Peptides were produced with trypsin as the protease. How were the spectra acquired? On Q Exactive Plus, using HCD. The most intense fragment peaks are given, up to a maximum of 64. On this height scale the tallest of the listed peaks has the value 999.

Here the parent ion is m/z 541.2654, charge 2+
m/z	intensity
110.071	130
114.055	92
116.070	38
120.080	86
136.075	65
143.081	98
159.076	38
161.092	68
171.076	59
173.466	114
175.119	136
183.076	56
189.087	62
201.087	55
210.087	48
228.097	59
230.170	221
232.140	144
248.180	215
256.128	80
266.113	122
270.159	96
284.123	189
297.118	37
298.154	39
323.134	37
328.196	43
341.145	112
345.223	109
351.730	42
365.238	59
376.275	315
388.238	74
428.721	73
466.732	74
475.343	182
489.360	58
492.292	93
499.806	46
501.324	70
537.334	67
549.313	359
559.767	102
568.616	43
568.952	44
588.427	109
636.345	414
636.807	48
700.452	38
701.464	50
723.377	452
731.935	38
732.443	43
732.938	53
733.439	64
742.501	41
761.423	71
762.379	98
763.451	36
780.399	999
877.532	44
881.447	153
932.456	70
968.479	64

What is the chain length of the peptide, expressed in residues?
Length: 11 residues.

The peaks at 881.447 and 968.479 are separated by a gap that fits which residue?
The residue mass of serine (S) is 87.032, which matches the gap of 87.032.

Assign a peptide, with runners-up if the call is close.
1. [Acetyl]-ASTGSSGFLGR	confident

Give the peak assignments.
b1 114.055 | imm. F 120.080 | int(TG) 159.076 | int(ST-CO) 161.092 | int(ST-H2O) 171.076 | y1 175.119 | b2-H2O 183.076 | int(ST) 189.087 | b2 201.087 | y2 232.140 | b3-H2O 284.123 | y3-NH3 328.196 | b4-H2O 341.145 | y3 345.223 | y4 492.292 | y5 549.313 | y6 636.345 | y7 723.377 | y8 780.399 | y9 881.447 | y10 968.479

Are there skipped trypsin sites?
There are none.

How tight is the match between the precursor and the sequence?
-3.5 ppm, based on a calculated m/z of 541.2673.